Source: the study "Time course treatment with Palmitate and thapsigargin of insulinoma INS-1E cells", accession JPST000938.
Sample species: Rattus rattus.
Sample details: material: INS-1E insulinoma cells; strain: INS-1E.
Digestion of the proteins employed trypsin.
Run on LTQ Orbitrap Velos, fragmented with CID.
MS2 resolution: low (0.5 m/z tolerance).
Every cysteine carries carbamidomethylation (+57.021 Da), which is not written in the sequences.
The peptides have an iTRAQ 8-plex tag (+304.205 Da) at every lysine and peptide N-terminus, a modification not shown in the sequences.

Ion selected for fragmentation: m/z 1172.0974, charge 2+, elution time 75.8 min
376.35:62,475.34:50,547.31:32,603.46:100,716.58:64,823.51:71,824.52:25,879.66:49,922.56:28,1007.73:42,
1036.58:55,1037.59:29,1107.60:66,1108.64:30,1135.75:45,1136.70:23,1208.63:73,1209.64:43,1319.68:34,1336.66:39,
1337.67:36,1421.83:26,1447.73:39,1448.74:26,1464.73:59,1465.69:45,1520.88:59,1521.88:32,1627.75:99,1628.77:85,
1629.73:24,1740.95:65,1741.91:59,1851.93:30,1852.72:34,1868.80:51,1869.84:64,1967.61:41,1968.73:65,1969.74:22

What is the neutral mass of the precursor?
Applying (m/z − 1.00728) × 2 yields 2342.180 Da.

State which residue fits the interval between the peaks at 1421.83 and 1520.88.
The gap is 99.05, which matches valine (V), residue mass 99.07.

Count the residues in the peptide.
A total of 17 residues.

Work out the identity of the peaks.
{"547.31": "y4+", "823.51": "y6+", "922.56": "y7+", "1036.58": "y8+", "1107.60": "y9+", "1208.63": "y10+", "1336.66": "y11+", "1464.73": "y12+", "1627.75": "y13+", "1740.95": "y14+", "1868.80": "y15+", "376.35": "b1+", "475.34": "b2+", "603.46": "b3+", "716.58": "b4+", "879.66": "b5+", "1007.73": "b6+", "1135.75": "b7+", "1421.83": "b10+", "1520.88": "b11+", "1851.93": "y15-NH3+", "824.52": "y6+ iso1", "1037.59": "y8+ iso1", "1108.64": "y9+ iso1", "1136.70": "b7+ iso1", "1209.64": "y10+ iso1", "1337.67": "y11+ iso1", "1465.69": "y12+ iso1", "1521.88": "b11+ iso1", "1628.77": "y13+ iso1", "1741.91": "y14+ iso1", "1869.84": "y15+ iso1"}

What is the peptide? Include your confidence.
* AVQLYQQTANVFENEER 99%

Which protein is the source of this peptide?
Gamma-soluble NSF attachment protein (Napg, A6IXL2, Rattus norvegicus), residues 133 to 149 (not unique: other genes encoding it, 1).

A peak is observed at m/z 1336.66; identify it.
For m/z 1336.66, the assignment is y11+: the last 11 residues (QTANVFENEER), charge 1+.

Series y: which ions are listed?
y4, y6, y7, y8, y9, y10, y11, y12, y13, y14 and y15.

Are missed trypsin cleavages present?
Count: 0.